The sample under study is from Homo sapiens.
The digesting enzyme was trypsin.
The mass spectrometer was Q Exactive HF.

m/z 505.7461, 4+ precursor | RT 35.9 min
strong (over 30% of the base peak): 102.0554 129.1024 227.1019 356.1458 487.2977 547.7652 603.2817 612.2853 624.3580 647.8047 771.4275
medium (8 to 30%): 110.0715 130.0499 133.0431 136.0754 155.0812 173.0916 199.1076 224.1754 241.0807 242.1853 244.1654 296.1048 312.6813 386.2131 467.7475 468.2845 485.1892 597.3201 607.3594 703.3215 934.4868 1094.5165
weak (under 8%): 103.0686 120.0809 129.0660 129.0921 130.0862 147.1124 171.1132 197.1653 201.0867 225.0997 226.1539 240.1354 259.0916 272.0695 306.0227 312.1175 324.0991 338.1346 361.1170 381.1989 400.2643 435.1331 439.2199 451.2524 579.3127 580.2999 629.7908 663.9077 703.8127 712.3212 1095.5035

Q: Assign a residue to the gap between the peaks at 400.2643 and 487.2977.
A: The interval measures 87.0334 and matches serine (S), residue mass 87.0320.

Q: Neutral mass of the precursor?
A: From (m/z − 1.00728) × 4 we get 2018.955 Da.

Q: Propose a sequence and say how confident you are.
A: KLPEEEAEC(cam)YFHSRPK
Certainty: confident, 99%
Runners-up: none in contention

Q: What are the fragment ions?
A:
mz,ion
102.0554,immonium E
110.0715,immonium H
120.0809,immonium F
129.1024,y1-H2O
130.0862,y1-NH3
133.0431,immonium C(cam)
136.0754,immonium Y
147.1124,y1
173.0916,internal EA-CO
199.1076,internal PE-CO
201.0867,internal EA
224.1754,b2-H2O
225.0997,internal HS
226.1539,y2-H2O
227.1019,internal PE
241.0807,internal EE-H2O
242.1853,b2
244.1654,y2
259.0916,internal EE
296.1048,internal C(cam)Y-CO
312.6813,y5++
324.0991,internal C(cam)Y
338.1346,internal PEE-H2O
356.1458,internal PEE
361.1170,internal AEC(cam)
381.1989,internal HSR
386.2131,y6++
400.2643,y3
451.2524,b4-NH3
467.7475,y7++
468.2845,b4
485.1892,internal PEEE
487.2977,y4
547.7652,y8++
579.3127,b5-H2O
580.2999,b5-NH3
597.3201,b5
603.2817,y9-H2O++
612.2853,y9++
624.3580,y5
647.8047,y10++
703.3215,y11-H2O++
703.8127,y11-NH3++
712.3212,y11++
771.4275,y6
934.4868,y7
1094.5165,y8

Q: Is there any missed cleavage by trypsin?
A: Missed after K1; count 1.

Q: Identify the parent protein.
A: Pyridoxine-5'-phosphate oxidase (PNPO, Q9NVS9), residues 148 to 163.

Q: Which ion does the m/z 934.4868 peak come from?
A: m/z 934.4868, ion y7, the last 7 residues (YFHSRPK), charge 1+.

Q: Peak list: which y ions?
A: y1, y2, y3, y4, y5, y6, y7, y8, y9, y10 and y11.